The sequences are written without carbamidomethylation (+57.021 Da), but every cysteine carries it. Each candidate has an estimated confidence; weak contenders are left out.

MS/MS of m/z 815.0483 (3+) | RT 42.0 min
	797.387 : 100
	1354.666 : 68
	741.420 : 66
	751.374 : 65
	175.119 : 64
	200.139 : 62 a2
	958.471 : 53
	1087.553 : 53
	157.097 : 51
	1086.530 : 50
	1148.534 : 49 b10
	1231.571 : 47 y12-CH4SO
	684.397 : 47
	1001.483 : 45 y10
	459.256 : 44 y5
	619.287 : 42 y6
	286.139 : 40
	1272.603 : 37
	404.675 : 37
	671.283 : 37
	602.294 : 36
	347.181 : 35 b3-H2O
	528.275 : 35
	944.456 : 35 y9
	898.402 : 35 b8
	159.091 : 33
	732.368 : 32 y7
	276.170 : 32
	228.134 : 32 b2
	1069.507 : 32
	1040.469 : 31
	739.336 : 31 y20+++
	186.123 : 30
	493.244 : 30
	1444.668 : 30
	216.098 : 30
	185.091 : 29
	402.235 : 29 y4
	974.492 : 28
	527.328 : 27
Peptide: NIHGDTPYHIM[Oxidation]FGPDICGPGTK
Certainty: 90%
Close rivals: none close
Modifications: oxidation on M11 | Calculated monoisotopic mass: 2442.1097 Da | Share of listed intensity explained: 31% | Backbone bonds with an ion: 9 of 21 | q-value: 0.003 | Measured neutral mass: 2442.123 Da

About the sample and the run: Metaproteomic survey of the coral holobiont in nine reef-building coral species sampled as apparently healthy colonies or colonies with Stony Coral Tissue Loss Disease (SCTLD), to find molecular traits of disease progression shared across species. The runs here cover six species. Recorded for this sample: organism: Meandrina meandrites; material: coral nubbin (tissue with skeleton). Protease used: trypsin. Run on Orbitrap Fusion Lumos.